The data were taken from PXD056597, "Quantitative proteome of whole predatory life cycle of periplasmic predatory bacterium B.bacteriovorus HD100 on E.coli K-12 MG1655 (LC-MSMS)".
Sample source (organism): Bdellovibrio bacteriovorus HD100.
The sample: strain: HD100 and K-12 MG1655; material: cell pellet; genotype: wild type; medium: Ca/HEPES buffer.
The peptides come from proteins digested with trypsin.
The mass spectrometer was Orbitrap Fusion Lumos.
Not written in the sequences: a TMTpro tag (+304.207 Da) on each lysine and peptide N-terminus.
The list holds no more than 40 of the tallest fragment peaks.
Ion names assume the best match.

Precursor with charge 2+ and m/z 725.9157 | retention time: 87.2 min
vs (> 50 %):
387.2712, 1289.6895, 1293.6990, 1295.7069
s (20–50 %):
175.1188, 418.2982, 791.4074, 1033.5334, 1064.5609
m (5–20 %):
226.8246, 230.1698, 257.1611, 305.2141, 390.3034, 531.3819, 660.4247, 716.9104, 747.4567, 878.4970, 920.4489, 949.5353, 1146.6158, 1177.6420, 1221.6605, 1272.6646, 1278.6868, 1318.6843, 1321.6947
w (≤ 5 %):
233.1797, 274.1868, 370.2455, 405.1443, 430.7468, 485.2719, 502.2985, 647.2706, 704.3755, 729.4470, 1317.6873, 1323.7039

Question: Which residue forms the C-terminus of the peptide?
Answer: Arginine, i.e. R.

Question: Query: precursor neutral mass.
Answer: The m/z less the proton mass (1.00728), all multiplied by 2, is 1449.817 Da.

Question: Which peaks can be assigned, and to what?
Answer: 175.1188 (y1 +R) | 274.1868 (y2 +V) | 387.2712 (y3 +L) | 502.2985 (y4 +D) | 704.3755 (y6 +MA) | 791.4074 (y7 +S) | 920.4489 (y8 +E) | 1033.5334 (y9 +I) | 418.2982 (b1 +L) | 531.3819 (b2 +I) | 660.4247 (b3 +E) | 747.4567 (b4 +S) | 878.4970 (b5 +M) | 949.5353 (b6 +A) | 1064.5609 (b7 +D) | 1177.6420 (b8 +L) | 257.1611 (y2-NH3) | 370.2455 (y3-NH3) | 485.2719 (y4-NH3) | 729.4470 (b4-H2O) | 390.3034 (a1) | 716.9104 (parent-H2O²⁺) | 405.1443 (SMAD internal) | 305.2141 (tag ion)

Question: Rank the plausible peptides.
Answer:
* LIESMADLVR 0.99

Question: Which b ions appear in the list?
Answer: b1, b2, b3, b4, b5, b6, b7 and b8.